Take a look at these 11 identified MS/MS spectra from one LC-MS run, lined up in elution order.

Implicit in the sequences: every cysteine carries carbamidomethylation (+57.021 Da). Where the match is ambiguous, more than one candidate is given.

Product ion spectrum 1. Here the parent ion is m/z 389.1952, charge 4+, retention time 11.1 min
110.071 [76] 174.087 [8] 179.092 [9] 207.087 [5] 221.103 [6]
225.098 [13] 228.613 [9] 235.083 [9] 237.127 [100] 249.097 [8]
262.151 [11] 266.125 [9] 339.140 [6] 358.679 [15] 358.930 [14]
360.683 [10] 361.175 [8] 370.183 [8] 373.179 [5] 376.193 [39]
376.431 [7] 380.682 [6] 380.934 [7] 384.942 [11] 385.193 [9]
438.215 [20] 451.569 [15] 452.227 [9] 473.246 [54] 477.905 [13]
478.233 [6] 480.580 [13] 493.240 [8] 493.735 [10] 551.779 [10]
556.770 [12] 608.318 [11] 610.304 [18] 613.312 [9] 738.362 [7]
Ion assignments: [(237.13, "y4²⁺"), (110.07, "immonium H"), (473.25, "y4"), (376.19, "y3"), (438.22, "y7²⁺"), (610.30, "y5"), (451.57, "y11³⁺"), (480.58, "y12³⁺"), (225.10, "int SH"), (262.15, "y2"), (608.32, "y10²⁺"), (384.94, "prec-NH3⁴⁺"), (493.74, "y8-NH3²⁺"), (360.68, "y6-H2O²⁺"), (551.78, "y9²⁺"), (228.61, "y4-NH3²⁺"), (452.23, "b4"), (266.13, "int QH"), (385.19, "prec-NH3⁴⁺ iso1"), (493.24, "y8-H2O²⁺"), (174.09, "a2"), (738.36, "y6"), (339.14, "b3"), (207.09, "int SH-H2O")]
Candidate sequences:
1. NSHLVQHQHPNSR [90%]

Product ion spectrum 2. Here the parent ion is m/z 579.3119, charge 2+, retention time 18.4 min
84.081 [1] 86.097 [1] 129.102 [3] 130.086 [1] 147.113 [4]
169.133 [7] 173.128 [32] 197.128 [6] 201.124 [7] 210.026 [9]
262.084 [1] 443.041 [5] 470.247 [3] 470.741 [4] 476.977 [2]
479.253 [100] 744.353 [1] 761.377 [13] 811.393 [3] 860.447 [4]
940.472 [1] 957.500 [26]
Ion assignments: [(479.25, "y8²⁺"), (173.13, "a2"), (957.50, "y8"), (761.38, "y6"), (169.13, "int PV-CO"), (201.12, "b2"), (197.13, "int PV"), (470.74, "y8-NH3²⁺"), (860.45, "y7"), (147.11, "y1"), (129.10, "y1-H2O"), (470.25, "y8-H2O²⁺"), (84.08, "immonium K-NH3"), (940.47, "y8-NH3"), (86.10, "immonium L/I"), (130.09, "y1-NH3"), (744.35, "y6-NH3")]
Candidate sequences:
1. SIPVNEENKK [90%]

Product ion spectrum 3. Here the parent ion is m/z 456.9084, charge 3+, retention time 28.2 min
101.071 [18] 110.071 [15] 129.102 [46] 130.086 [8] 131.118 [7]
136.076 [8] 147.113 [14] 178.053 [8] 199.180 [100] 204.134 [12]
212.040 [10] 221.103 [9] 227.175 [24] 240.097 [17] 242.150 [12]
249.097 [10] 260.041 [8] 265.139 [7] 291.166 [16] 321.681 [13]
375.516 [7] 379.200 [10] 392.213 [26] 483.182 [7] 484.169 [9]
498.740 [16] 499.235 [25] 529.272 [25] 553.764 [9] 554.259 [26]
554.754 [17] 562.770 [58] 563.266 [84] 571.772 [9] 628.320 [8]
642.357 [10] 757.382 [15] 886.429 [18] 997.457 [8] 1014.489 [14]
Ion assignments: [(199.18, "a2"), (563.27, "y10-NH3²⁺"), (562.77, "y10-H2O²⁺"), (129.10, "y1-H2O"), (392.21, "y4"), (499.24, "y9-NH3²⁺"), (529.27, "y5"), (227.18, "b2"), (101.07, "immonium Q"), (886.43, "y8"), (498.74, "y9-H2O²⁺"), (291.17, "y3"), (757.38, "y7"), (110.07, "immonium H"), (147.11, "y1"), (1014.49, "y9"), (321.68, "y6²⁺"), (204.13, "y2"), (242.15, "int LQ"), (642.36, "y6"), (379.20, "y7²⁺"), (571.77, "y10²⁺"), (997.46, "y9-NH3"), (130.09, "y1-NH3"), (628.32, "y11²⁺"), (265.14, "y5²⁺")]
Candidate sequences:
1. LLQQEDIHTSGK [99%]

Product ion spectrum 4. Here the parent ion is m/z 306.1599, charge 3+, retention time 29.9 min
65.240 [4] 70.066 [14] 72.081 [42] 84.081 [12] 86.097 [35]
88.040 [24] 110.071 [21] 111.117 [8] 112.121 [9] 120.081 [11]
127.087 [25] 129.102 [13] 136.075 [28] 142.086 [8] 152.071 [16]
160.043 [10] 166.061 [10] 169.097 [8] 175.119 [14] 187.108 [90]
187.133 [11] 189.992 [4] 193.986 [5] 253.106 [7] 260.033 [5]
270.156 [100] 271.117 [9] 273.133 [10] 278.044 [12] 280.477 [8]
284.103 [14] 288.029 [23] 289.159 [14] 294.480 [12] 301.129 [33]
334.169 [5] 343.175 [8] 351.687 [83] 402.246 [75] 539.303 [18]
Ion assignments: [(270.16, "y4²⁺"), (187.11, "a2"), (351.69, "y5²⁺"), (402.25, "y3"), (72.08, "immonium V"), (86.10, "immonium L/I"), (301.13, "int YH"), (136.08, "immonium Y"), (88.04, "a1"), (110.07, "immonium H"), (539.30, "y4"), (175.12, "y1"), (289.16, "y2"), (273.13, "int YH-CO"), (343.18, "y5-NH3²⁺")]
Candidate sequences:
1. DVYHLNR [99%]

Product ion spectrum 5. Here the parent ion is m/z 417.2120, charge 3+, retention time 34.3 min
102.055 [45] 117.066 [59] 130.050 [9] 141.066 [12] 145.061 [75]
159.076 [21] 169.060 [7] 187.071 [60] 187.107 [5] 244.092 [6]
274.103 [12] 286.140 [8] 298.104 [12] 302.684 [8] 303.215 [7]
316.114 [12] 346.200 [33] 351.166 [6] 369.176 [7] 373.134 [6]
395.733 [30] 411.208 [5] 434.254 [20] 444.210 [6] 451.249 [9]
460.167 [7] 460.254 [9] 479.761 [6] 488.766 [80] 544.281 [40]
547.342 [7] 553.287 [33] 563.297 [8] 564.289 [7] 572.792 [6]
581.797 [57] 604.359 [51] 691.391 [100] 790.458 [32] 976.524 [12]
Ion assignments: [(691.39, "y6"), (488.77, "y9²⁺"), (145.06, "b2"), (187.07, "int GE"), (117.07, "a2"), (581.80, "y11²⁺"), (604.36, "y5"), (102.06, "immonium E"), (544.28, "y10-H2O²⁺"), (553.29, "y10²⁺"), (346.20, "y6²⁺"), (790.46, "y7"), (395.73, "y7²⁺"), (159.08, "int GE-CO"), (434.25, "y3"), (316.11, "int EGE"), (298.10, "int EGE-H2O"), (976.52, "y9"), (274.10, "b3"), (460.25, "y8²⁺"), (451.25, "y8-H2O²⁺"), (286.14, "int GEV"), (302.68, "y5²⁺"), (169.06, "int GE-H2O"), (547.34, "y4"), (460.17, "b5"), (303.22, "y2"), (572.79, "y11-H2O²⁺"), (479.76, "y9-H2O²⁺"), (244.09, "int GEG"), (373.13, "int GEGE"), (411.21, "prec-H2O³⁺"), (187.11, "int VS")]
Candidate sequences:
1. SGEGEVSGLMRK [99%]

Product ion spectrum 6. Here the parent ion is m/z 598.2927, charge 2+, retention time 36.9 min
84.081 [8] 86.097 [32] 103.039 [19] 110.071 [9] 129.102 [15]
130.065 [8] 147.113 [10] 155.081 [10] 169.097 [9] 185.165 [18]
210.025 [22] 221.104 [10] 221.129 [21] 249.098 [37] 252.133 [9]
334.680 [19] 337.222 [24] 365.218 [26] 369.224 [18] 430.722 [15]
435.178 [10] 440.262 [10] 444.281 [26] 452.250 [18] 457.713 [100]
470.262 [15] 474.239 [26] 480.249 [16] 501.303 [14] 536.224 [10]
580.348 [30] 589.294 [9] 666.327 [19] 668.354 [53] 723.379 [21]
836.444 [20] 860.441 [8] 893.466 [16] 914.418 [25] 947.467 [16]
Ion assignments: [(86.10, "immonium L/I"), (474.24, "y8²⁺"), (723.38, "y6"), (221.13, "a2"), (947.47, "y8"), (430.72, "y7²⁺"), (589.29, "prec-H2O²⁺"), (110.07, "immonium H"), (860.44, "y7")]
Candidate sequences:
1. TFSHNSSLFR [90%]

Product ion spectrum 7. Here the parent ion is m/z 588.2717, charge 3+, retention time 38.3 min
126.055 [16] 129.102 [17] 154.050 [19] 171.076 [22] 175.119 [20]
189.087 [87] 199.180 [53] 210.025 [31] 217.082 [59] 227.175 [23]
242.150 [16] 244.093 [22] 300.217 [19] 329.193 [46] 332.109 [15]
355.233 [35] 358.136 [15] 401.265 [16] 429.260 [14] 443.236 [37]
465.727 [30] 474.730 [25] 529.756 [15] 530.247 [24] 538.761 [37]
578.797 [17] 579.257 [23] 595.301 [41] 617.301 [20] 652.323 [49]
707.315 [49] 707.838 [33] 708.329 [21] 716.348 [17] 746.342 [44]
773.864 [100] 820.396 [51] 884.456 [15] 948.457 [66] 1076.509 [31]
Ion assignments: [(773.86, "y13²⁺"), (189.09, "a2"), (948.46, "y8"), (217.08, "b2"), (652.32, "y11²⁺"), (329.19, "y3"), (595.30, "y10²⁺"), (538.76, "y9²⁺"), (443.24, "y4"), (707.84, "y12-NH3²⁺"), (1076.51, "y9"), (465.73, "y8-H2O²⁺"), (474.73, "y8²⁺"), (530.25, "y9-NH3²⁺"), (244.09, "int DQ"), (175.12, "y1"), (716.35, "y12²⁺"), (242.15, "int IQ"), (529.76, "y9-H2O²⁺"), (358.14, "int DQN"), (332.11, "b3")]
Candidate sequences:
1. SEDQNIQDDFKNPGR [99%]

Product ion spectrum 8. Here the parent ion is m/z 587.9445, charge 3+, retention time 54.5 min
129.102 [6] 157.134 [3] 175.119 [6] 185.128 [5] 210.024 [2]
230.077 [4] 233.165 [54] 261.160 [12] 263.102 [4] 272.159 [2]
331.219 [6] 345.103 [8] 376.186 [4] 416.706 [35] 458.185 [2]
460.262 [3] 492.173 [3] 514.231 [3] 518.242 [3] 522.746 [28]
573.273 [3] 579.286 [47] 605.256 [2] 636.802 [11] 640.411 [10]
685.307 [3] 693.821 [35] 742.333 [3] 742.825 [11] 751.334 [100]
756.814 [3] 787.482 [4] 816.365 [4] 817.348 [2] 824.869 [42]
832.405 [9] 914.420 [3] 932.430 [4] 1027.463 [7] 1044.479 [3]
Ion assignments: [(751.33, "y12²⁺"), (233.17, "a2"), (579.29, "y9²⁺"), (824.87, "y13²⁺"), (416.71, "y6²⁺"), (693.82, "y11²⁺"), (522.75, "y8²⁺"), (261.16, "b2"), (636.80, "y10²⁺"), (742.83, "y12-NH3²⁺"), (832.41, "y6"), (345.10, "int DND"), (1027.46, "y8-NH3"), (175.12, "y1"), (331.22, "y2"), (263.10, "int FD"), (376.19, "b3"), (816.37, "y13-NH3²⁺"), (230.08, "int DN"), (685.31, "y11-NH3²⁺"), (460.26, "y3"), (742.33, "y12-H2O²⁺"), (492.17, "int FDND"), (514.23, "y8-NH3²⁺"), (1044.48, "y8"), (605.26, "b5"), (458.19, "int DNDL")]
Candidate sequences:
1. LFDNDLPDGWEERR [99%]

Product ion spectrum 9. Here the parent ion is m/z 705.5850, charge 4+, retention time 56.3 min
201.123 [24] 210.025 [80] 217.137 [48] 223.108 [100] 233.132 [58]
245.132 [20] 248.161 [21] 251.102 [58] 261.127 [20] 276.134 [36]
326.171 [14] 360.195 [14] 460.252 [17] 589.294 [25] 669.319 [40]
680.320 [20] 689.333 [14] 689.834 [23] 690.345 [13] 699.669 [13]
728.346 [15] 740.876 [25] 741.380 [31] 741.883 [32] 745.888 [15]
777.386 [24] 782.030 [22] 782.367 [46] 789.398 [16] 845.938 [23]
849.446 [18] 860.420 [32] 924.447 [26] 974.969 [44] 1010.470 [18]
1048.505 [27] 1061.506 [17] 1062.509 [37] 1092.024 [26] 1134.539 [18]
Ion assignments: [(223.11, "a2"), (251.10, "b2"), (974.97, "y16²⁺"), (860.42, "y14²⁺"), (1048.51, "y17²⁺"), (1092.02, "y18²⁺"), (924.45, "y15²⁺"), (680.32, "y5"), (1061.51, "b19-H2O²⁺"), (728.35, "y18³⁺")]
Candidate sequences:
1. SYVDTASFTQSCIVHVSEKPFTCR [90%]

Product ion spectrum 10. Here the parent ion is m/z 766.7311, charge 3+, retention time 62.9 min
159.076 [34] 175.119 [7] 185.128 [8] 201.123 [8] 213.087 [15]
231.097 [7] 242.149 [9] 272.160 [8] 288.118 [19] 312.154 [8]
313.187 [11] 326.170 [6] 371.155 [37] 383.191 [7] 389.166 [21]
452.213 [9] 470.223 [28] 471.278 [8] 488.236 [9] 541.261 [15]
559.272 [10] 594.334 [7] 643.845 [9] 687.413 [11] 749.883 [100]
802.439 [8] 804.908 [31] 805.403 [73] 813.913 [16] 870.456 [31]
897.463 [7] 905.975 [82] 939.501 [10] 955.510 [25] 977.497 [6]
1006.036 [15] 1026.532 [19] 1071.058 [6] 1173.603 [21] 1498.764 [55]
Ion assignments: [(749.88, "y13²⁺"), (905.98, "y16²⁺"), (805.40, "y14-NH3²⁺"), (1498.76, "y13"), (371.16, "b4-H2O"), (159.08, "b2"), (804.91, "y14-H2O²⁺"), (870.46, "y15²⁺"), (470.22, "b5-H2O"), (955.51, "y17²⁺"), (1173.60, "y10"), (389.17, "b4"), (1026.53, "y9"), (288.12, "b3"), (813.91, "y14²⁺"), (1006.04, "y18²⁺"), (213.09, "int PD"), (541.26, "b6-H2O"), (687.41, "y6"), (313.19, "int AIQ"), (939.50, "y8"), (559.27, "b6"), (242.15, "int IQ"), (643.85, "y11²⁺"), (488.24, "b5"), (201.12, "int TV"), (272.16, "int TVA"), (802.44, "y7"), (185.13, "int AI"), (175.12, "y1"), (231.10, "int ET"), (897.46, "b9"), (326.17, "int PDI")]
Candidate sequences:
1. SAETVAIQPDIFSHDTQGLLR [99%]

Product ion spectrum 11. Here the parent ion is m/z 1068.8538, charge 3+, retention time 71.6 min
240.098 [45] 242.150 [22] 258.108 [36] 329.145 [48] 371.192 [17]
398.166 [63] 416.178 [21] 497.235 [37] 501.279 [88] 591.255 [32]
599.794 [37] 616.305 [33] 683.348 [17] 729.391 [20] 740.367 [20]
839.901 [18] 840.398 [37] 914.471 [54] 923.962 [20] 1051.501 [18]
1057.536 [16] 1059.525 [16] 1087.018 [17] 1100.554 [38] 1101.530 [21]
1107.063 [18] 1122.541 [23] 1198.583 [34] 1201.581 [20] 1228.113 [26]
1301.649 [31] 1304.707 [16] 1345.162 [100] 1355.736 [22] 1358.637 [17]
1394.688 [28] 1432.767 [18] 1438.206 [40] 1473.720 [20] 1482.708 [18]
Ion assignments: [(501.28, "y4"), (914.47, "y8"), (1100.55, "y9"), (616.31, "y5"), (242.15, "b2"), (1355.74, "b12"), (729.39, "y6"), (1051.50, "y18-NH3²⁺"), (1358.64, "y11"), (371.19, "b3")]
Candidate sequences:
1. LQEPVTFRDVAVDFTQEEWGQLDPTQR [90%]

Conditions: Sample from Homo sapiens. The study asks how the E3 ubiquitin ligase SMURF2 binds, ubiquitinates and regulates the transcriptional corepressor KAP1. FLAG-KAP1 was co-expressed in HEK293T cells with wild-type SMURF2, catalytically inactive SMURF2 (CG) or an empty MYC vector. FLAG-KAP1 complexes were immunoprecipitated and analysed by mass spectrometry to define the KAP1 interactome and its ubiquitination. Conditions of this sample: strain: HEK293T; material: cells; genotype: FLAG-KAP1 overexpression. Proteolysis was carried out with trypsin. Recorded with HCD fragmentation (instrument: Q Exactive).